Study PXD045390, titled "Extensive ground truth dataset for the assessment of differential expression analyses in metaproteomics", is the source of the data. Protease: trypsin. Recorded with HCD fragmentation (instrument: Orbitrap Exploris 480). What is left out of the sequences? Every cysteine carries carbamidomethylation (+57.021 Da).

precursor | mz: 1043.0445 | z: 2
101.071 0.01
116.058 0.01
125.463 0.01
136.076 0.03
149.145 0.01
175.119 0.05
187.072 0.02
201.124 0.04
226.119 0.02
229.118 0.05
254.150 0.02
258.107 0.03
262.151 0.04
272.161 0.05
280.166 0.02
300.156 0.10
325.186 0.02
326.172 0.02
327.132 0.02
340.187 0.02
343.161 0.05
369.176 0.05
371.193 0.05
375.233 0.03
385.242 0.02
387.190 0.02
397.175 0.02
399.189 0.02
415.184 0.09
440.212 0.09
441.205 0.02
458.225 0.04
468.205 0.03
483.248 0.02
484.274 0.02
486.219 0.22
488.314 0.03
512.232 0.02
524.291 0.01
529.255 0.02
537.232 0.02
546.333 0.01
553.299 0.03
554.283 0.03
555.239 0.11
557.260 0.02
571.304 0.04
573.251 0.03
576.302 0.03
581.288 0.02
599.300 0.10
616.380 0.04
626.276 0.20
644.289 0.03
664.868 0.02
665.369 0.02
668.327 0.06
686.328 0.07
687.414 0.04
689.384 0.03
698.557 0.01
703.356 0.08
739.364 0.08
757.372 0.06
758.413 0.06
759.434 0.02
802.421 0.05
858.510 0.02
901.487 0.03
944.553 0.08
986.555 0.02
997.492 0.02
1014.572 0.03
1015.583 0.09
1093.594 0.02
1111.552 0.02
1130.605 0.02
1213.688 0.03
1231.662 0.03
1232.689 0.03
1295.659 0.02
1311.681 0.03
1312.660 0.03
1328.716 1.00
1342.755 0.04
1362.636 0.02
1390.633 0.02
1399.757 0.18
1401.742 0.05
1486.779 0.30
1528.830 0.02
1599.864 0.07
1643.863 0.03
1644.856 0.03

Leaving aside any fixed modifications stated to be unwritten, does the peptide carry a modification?
No.

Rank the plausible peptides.
DLADALSAPTDAGSLAQLLSR
ID confidence: 0.99

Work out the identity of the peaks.
101.071 = imm. Q; 175.119 = y1; 187.072 = AD internal; 201.124 = a2; 229.118 = b2; 258.107 = ADA internal; 262.151 = y2; 272.161 = a3; 300.156 = b3; 371.193 = LADA internal; 375.233 = y3; 387.190 = a4; 397.175 = b4-H2O; 415.184 = b4; 458.225 = a5; 468.205 = b5-H2O; 486.219 = b5; 488.314 = y4; 571.304 = a6; 581.288 = b6-H2O; 599.300 = b6; 616.380 = y5; 664.868 = y13++; 665.369 = y13++ iso1; 668.327 = b7-H2O; 686.328 = b7; 687.414 = y6; 739.364 = b8-H2O; 757.372 = b8; 944.553 = y9; 1015.583 = y10; 1130.605 = y11; 1231.662 = y12; 1311.681 = y13-NH3; 1328.716 = y13; 1399.757 = y14; 1486.779 = y15; 1599.864 = y16

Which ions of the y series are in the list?
y1, y2, y3, y4, y5, y6, y9, y10, y11, y12, y13, y14, y15 and y16.

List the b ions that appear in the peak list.
b2, b3, b4, b5, b6, b7 and b8.

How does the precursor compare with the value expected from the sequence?
The theoretical value, m/z 1043.0448, yields a relative error of -0.2 ppm.

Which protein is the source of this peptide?
DNA binding protein (pRL120715, Q1M3A2, Rhizobium johnstonii), residues 41 to 61; the same sequence is also encoded elsewhere (other genes: 10).